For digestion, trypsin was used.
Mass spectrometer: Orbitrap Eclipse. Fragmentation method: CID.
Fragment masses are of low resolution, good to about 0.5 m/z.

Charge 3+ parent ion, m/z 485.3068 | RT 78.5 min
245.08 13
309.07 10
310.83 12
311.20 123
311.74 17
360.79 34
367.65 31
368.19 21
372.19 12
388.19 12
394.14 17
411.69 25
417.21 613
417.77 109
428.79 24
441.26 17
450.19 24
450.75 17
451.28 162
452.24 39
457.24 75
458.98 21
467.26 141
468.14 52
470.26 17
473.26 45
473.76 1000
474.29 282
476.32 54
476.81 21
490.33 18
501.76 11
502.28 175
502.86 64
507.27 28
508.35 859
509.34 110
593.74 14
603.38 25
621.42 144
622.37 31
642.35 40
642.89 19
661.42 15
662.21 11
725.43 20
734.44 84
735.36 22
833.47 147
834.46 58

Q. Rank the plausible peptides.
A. [TMTpro]-NLAMVIGK[TMTpro] 99%

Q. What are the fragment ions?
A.
- b6^2, 473.76
- y2, 508.35
- b5^2, 417.21
- b7^2, 502.28
- y1, 451.28
- b5, 833.47
- y3, 621.42
- y3^2, 311.20
- y2 iso1, 509.34
- b4, 734.44
- y1 iso1, 452.24
- y4^2, 360.79
- b4^2, 367.65
- y3 iso1, 622.37
- b4 iso1, 735.36

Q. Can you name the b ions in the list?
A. b4, b5, b6 and b7.